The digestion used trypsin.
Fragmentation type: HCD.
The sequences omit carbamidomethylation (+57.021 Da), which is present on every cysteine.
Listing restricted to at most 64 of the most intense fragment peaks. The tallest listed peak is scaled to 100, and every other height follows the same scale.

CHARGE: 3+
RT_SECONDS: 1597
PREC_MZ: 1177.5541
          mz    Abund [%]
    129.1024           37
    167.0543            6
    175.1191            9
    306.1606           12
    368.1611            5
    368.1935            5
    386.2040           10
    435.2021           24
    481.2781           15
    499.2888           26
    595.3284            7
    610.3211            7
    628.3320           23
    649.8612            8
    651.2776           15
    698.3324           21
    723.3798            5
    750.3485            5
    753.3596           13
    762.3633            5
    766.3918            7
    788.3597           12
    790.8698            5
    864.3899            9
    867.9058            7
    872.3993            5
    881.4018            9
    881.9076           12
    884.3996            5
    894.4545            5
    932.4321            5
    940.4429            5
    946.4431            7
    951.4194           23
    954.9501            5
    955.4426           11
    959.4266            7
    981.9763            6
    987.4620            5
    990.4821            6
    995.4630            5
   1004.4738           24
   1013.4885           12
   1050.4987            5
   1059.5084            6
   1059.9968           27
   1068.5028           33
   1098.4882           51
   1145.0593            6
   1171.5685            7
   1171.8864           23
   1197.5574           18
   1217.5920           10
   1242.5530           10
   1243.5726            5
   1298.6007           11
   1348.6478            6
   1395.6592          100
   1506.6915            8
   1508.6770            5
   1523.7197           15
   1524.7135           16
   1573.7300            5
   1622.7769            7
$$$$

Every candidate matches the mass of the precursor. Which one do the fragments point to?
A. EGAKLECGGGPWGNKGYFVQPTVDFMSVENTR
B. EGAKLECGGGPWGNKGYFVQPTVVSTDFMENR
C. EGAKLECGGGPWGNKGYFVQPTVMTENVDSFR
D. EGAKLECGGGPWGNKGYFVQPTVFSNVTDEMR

Selected: D, EGAKLECGGGPWGNKGYFVQPTVFSNVTDEMR.

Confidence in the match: 0.99
Interpreted peaks: 175.1191 = y1, 306.1606 = y2, 368.1611 = int GYF, 368.1935 = b4-H2O, 386.2040 = b4, 435.2021 = y3, 481.2781 = b5-H2O, 499.2888 = b5, 610.3211 = b6-H2O, 628.3320 = b6, 651.2776 = y5, 698.3324 = y12++, 750.3485 = y6, 753.3596 = y13-H2O++, 762.3633 = y13++, 788.3597 = b7, 790.8698 = b16-H2O++, 864.3899 = y7, 872.3993 = b17-H2O++, 881.4018 = b17++, 881.9076 = b17++ iso1, 884.3996 = b9-H2O, 951.4194 = y8, 959.4266 = b10, 995.4630 = y17++, 1004.4738 = b19++, 1059.9968 = b20-NH3++, 1068.5028 = b20++, 1098.4882 = y9, 1145.0593 = y20++, 1171.8864 = precursor-NH3+++, 1197.5574 = y10, 1242.5530 = b12, 1298.6007 = y11, 1395.6592 = y12, 1506.6915 = y13-NH3, 1523.7197 = y13, 1524.7135 = y13 iso1, 1622.7769 = y14